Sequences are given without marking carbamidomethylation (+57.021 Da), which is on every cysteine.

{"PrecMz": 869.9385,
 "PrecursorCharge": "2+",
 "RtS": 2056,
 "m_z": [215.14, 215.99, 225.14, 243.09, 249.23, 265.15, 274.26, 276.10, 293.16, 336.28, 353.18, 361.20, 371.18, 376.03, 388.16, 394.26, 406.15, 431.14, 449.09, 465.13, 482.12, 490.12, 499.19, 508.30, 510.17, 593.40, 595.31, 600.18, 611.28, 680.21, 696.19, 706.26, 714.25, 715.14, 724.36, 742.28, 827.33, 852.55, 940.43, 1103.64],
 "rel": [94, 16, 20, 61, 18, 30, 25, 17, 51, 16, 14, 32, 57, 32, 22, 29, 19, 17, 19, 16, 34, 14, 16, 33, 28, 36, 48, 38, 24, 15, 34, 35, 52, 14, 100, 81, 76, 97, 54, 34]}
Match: EIYETYIINTQHSK [0.99]
PTMs: none
Chemical formula: C78H119N19O26
Precursor mass error: +2.9 ppm
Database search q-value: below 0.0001
From protein: Uncharacterized protein YurQ (yurQ, O32158)
Taxon: Bacillus subtilis
Stretches of unproven order: E1-I2, E4-T5, H12-K14
Peak labels: {"215.14": "a2", "827.33": "y7", "243.09": "b2", "371.18": "y3", "940.43": "y8", "714.25": "y6", "600.18": "y5", "1103.64": "y9", "388.16": "b3-H2O", "225.14": "b2-H2O", "406.15": "b3", "499.19": "y4", "715.14": "y6 13C", "353.18": "y3-H2O"}

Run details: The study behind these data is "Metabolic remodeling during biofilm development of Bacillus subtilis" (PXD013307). Biological source: Bacillus subtilis subsp. subtilis NCIB 3610 = ATCC 6051 = DSM 10. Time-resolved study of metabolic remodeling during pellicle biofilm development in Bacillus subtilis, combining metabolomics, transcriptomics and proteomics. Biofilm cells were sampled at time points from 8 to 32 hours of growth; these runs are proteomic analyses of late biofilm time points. Experimental condition: strain: NCIB 3610; material: pellicle biofilm cells; time: 32 h. The digesting enzyme was trypsin. Fragmentation used: HCD. Fragment m/z values are accurate only to about 0.5.